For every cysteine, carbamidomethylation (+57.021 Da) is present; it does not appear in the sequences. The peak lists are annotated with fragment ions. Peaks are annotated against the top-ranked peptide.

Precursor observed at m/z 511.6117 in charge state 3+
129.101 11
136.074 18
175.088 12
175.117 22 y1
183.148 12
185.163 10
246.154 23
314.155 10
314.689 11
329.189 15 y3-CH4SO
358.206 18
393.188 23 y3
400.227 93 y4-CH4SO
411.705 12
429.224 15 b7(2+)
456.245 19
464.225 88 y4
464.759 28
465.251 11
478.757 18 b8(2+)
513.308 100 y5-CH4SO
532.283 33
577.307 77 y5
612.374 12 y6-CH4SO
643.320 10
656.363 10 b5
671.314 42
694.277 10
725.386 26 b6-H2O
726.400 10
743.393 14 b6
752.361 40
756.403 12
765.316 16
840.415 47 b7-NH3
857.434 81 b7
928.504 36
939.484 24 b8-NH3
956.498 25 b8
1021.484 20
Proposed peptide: KREELSNVLAAM[Oxidation]R, very strong
PTMs: oxidation on M12
Calculated monoisotopic mass: 1531.8141 Da
Mass error: -0.5 ppm
Cleavages seen: 7 of 12
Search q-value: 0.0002
From protein: Large ribosomal subunit protein eL36 (Rpl36, P47964)
Position in protein: 86-98
Species: Mus musculus
Precursor neutral mass: 1531.813 Da
Order not shown by the fragments: K1-L5, A11-M12

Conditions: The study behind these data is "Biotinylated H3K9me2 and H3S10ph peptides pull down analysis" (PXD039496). The sample was obtained from Mus musculus. Recorded for this sample: strain: EGFP-SSC cell line; material: spermatogonial stem cell lysate; treatment: H3S10ph peptide bait; time: 48 h differentiation co-culture; extract: biotin-streptavidin peptide pull-down, on-bead digest. Proteins were subjected to digestion with trypsin. These spectra were measured on Orbitrap Fusion Lumos. Processing: isotope clusters collapsed and converted to charge 1; other peaks left as measured.